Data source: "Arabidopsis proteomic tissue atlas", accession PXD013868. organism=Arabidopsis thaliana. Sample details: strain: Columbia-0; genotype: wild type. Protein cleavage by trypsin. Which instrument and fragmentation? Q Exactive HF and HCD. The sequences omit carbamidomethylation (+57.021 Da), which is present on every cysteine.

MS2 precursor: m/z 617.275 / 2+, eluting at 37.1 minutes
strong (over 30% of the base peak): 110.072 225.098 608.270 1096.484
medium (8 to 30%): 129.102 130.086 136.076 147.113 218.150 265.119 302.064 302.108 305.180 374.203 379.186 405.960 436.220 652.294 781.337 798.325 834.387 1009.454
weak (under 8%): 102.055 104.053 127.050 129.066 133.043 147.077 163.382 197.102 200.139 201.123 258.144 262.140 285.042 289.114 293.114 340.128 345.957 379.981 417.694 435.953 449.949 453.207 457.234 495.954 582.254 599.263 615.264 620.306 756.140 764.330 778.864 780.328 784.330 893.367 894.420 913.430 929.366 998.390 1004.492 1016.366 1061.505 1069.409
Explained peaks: 102.055 imm(E); 104.053 imm(M); 110.072 imm(H); 129.102 y1-H2O; 130.086 y1-NH3; 147.113 y1; 197.102 a2; 200.139 y2-H2O; 201.123 y2-NH3; 218.150 y2; 225.098 b2; 305.180 y3; 340.128 b3; 436.220 y4; 453.207 b4; 582.254 b5; 608.270 p-H2O^2; 652.294 y6; 781.337 y7; 798.325 b7; 894.420 y8; 929.366 b8; 998.390 b9-H2O; 1009.454 y9; 1069.409 b10-H2O; 1096.484 y10
What it could be:
1. HSDLESEMSAK (prob. 99%)
Modified residues: none
Calculated monoisotopic mass: 1232.5343 Da
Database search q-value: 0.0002